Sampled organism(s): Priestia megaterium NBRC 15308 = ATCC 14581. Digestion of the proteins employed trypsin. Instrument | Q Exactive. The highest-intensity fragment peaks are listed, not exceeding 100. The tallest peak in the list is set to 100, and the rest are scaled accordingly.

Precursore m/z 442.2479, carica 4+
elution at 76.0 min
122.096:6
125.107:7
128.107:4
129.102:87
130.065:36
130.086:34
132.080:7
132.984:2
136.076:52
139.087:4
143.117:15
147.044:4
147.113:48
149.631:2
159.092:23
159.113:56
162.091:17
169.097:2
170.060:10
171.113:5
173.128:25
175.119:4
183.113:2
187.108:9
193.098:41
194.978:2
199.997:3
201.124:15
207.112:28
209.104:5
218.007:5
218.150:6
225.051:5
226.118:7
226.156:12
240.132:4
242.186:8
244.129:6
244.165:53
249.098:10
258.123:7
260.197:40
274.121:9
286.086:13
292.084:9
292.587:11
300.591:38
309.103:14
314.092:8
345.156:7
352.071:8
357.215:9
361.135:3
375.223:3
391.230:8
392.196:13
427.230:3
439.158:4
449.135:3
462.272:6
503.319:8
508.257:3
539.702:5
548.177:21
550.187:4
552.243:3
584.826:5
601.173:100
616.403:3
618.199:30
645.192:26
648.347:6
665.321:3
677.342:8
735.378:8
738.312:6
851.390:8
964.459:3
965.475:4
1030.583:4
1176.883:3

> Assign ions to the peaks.
129.102 [y1-18]; 130.086 [y1-17]; 147.113 [y1]; 173.128 [a2]; 183.113 [b2-18]; 201.124 [b2]; 242.186 [y2-18]; 260.197 [y2]; 357.215 [b4]; 375.223 [y3]; 503.319 [y4]; 616.403 [y5]; 1030.583 [y9]

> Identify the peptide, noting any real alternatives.
LSVGIEHADDLIKDLK
Est. probability: 0.99

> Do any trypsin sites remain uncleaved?
1 missed, following K13.

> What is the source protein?
Glycine cleavage system P-family protein (BG04_3710, A0A0B6AFC5), residues 358 to 373.

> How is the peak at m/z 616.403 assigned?
Ion: y5. m/z: 616.403. Corresponds to the last 5 residues (IKDLK), charge 1+.